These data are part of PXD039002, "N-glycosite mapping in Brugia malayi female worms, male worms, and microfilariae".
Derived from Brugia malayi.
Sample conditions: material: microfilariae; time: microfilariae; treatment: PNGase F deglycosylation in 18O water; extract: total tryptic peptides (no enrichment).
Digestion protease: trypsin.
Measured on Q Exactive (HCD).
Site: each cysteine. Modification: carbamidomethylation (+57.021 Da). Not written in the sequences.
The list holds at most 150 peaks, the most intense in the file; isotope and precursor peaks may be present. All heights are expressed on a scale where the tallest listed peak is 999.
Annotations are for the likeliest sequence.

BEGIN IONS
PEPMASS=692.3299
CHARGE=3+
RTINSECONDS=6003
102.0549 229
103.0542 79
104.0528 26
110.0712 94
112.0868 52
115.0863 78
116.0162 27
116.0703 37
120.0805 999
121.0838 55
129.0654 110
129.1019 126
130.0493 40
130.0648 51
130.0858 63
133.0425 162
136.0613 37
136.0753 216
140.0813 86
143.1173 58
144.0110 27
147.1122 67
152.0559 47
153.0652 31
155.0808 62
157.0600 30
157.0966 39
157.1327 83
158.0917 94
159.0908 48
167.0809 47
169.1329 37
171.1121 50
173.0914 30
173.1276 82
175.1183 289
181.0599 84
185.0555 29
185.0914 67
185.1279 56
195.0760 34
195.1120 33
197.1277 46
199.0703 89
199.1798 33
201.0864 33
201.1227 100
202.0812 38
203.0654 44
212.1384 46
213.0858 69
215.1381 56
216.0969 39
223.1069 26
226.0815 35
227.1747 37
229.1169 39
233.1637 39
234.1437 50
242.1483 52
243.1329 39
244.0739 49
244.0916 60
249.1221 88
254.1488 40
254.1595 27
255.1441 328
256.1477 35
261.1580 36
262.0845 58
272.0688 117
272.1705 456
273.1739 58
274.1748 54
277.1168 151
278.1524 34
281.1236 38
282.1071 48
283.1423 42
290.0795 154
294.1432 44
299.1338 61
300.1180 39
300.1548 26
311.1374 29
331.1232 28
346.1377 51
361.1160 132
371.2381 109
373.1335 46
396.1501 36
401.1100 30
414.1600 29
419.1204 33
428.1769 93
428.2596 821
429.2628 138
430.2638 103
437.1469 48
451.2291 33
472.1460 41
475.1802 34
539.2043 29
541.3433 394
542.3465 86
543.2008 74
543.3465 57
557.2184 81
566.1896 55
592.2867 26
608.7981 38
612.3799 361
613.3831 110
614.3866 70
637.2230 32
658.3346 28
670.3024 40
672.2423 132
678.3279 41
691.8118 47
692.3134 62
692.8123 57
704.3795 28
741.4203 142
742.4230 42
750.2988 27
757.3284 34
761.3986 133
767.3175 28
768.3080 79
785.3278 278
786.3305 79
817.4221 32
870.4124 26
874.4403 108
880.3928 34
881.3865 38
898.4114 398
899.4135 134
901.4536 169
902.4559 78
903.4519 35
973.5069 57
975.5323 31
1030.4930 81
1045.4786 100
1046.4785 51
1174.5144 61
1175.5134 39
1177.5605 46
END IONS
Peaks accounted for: 102.0549 = immonium E; 112.0868 = immonium R-NH3; 120.0805 = immonium F; 121.0838 = immonium F iso1; 129.1019 = internal GV-CO; 133.0425 = immonium C(cam); 143.1173 = internal IG-CO; 157.0966 = internal GV; 157.1327 = internal AI-CO; 158.0917 = y1-NH3; 169.1329 = internal VP-CO; 171.1121 = internal IG; 173.0914 = internal EA-CO; 175.1183 = y1; 185.0914 = a2; 185.1279 = internal AI; 195.0760 = b2-H2O; 197.1277 = internal VP; 199.1798 = internal LI-CO; 201.0864 = internal EA; 202.0812 = internal SN; 213.0858 = b2; 215.1381 = internal EL-CO; 216.0969 = internal NE-CO; 226.0815 = internal NE-H2O; 227.1747 = internal LI; 233.1637 = internal IF-CO; 242.1483 = internal AIG; 243.1329 = internal EL; 244.0916 = internal NE; 249.1221 = internal FE-CO; 254.1488 = internal GVP; 254.1595 = y2-H2O; 255.1441 = y2-NH3; 256.1477 = y2-NH3 iso1; 261.1580 = internal IF; 262.0845 = internal EC-CO; 272.0688 = internal EC-H2O; 272.1705 = y2; 273.1739 = y2 iso1; 277.1168 = internal FE; 281.1236 = internal PSN-H2O; 282.1071 = b3-H2O; 290.0795 = internal EC; 299.1338 = internal PSN; 300.1180 = b3; 331.1232 = internal SNE; 361.1160 = internal CEA; 371.2381 = y3; 373.1335 = internal NEE; 396.1501 = b4-H2O; 401.1100 = internal ECE-H2O; 414.1600 = b4; 419.1204 = internal ECE; 428.1769 = internal PSNE; 428.2596 = y4; 429.2628 = y4 iso1; 437.1469 = internal FEC; 451.2291 = y8++; 541.3433 = y5; 542.3465 = y5 iso1; 543.2008 = b5; 543.3465 = y5 iso2; 557.2184 = internal PSNEE; 566.1896 = internal FECE; 612.3799 = y6; 613.3831 = y6 iso1; 614.3866 = y6 iso2; 670.3024 = internal PSNEEL; 672.2423 = b6; 741.4203 = y7; 742.4230 = y7 iso1; 757.3284 = a7; 767.3175 = b7-H2O; 768.3080 = b7-NH3; 785.3278 = b7; 786.3305 = b7 iso1; 870.4124 = a8; 880.3928 = b8-H2O; 881.3865 = b8-NH3; 898.4114 = b8; 899.4135 = b8 iso1; 901.4536 = y8; 902.4559 = y8 iso1; 903.4519 = y8 iso2; 1030.4930 = y9; 1045.4786 = b9; 1046.4785 = b9 iso1; 1174.5144 = b10; 1175.5134 = b10 iso1; 1177.5605 = y10
Matches:
- DPSNEELIFECEAIGVPR [confident, 99%]
Theoretical neutral mass: 2073.9677 Da; Mass error: +0.1 ppm; Matched intensity: 75%; Organism: Brugia malayi; Observed mass: 2073.968 Da; Stretches of unproven order: D1-P2